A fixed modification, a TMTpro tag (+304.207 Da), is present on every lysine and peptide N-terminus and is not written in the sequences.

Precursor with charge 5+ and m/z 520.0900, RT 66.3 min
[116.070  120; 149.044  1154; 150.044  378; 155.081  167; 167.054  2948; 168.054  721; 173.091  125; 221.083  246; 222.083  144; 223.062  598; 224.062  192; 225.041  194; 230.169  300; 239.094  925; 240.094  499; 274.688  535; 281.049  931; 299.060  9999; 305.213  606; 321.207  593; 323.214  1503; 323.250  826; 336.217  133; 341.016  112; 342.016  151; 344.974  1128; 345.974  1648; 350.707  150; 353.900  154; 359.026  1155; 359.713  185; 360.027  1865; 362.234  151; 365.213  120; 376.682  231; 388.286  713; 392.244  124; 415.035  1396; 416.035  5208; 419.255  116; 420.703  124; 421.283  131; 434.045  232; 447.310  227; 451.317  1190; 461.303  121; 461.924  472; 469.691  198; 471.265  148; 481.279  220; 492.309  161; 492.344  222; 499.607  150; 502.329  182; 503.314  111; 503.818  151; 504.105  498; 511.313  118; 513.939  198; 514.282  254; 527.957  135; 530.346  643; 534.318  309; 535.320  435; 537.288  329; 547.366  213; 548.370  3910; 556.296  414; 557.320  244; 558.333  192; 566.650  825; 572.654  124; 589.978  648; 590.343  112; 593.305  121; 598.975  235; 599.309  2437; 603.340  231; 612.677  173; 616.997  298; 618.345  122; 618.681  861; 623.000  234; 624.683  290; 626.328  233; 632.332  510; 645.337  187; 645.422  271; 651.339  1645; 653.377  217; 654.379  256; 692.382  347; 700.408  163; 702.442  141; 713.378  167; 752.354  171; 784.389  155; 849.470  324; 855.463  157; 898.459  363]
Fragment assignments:
| m/z | ion |
|---|---|
| 451.317 | y1 +K |
| 548.370 | y2 +P |
| 274.688 | y2++ |
| 645.422 | y3 +P |
| 323.214 | y3++ |
| 702.442 | y4 +G |
| 447.310 | b2++ +RK |
| 692.382 | b6++ |
| 461.924 | b6+++ |
| 537.288 | b8+++ +PE |
| 556.296 | b9+++ +G |
| 898.459 | b10++ +E |
| 599.309 | b10+++ |
| 632.332 | b11+++ +V |
| 651.339 | b12+++ +G |
| 530.346 | b4-H3PO4++ |
| 849.470 | b10-H3PO4++ |
| 305.213 | intact tag |
Peptide matches: {"RKPS[Phospho]PEPEGEVGPPK": 0.98}
Calculated monoisotopic mass: 2595.4243 Da; Neutral mass: 2595.414 Da; Order taken from the database: R1-K2, P3-E6, P7-E8

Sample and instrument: Experimental condition: fraction: 5. Protease: trypsin. Fragment ions were generated by HCD.